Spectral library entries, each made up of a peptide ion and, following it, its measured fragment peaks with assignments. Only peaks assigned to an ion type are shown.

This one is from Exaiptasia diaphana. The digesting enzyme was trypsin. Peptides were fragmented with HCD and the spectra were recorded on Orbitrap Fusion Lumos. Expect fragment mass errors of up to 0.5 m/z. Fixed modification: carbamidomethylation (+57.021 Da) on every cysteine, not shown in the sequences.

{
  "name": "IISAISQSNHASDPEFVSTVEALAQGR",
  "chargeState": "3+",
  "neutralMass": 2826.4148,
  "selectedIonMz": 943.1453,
  "masses": [120.1,199.1,227.2,314.2,360.2,367.2,385.3,431.3,544.3,615.5,744.4,745.4,843.5,1014.6,1031.6,1032.5,1130.7,1165.7,1324.7,1325.6],
  "heights": [36,69,49,24,26,27,39,59,29,41,85,33,49,26,100,53,48,24,52,24],
  "label": ["imm(F)","a2","b2","b3","y3","b4-H2O","b4","y4","y5","y6","y7","y7 M+1","y8","y19^2 or y10-NH3","y10","y10 M+1","y11","y22^2","b13","b13 M+1"]
}
Reliability: very high

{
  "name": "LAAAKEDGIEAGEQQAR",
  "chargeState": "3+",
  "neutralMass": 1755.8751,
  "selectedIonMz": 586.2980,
  "masses": [157.1,175.1,185.2,502.3,688.4,689.4,756.5,759.5,760.5,822.6,888.5],
  "heights": [52,60,64,73,100,58,54,87,42,34,65],
  "label": ["a2 or y1-H2O","y1","b2","y4","y6","y6 M+1","b8 or b15^2","y7","y7 M+1","y16^2","y8"]
}
Reliability: very high

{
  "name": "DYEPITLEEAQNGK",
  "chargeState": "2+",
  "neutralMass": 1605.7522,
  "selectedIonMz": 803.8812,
  "masses": [129.2,136.1,147.2,187.2,251.1,279.2,318.3,428.4,429.3,446.3,517.3,600.4,628.3,646.5,775.4,776.5,888.5,972.5,989.5,990.6,1199.6,1200.6],
  "heights": [84,38,30,18,100,32,20,17,20,17,26,25,22,29,56,23,33,17,76,32,48,35],
  "label": ["y1-H2O","imm(Y)","y1","y2-NH3","a2","b2","y3","y4-H2O","y4-NH3","y4","y5","y11^2 or b5-H2O","y6-H2O","y6","y7","y7 M+1","y8","y9-NH3","y9","y9 M+1","y11","y11 M+1"]
}
Reliability: very high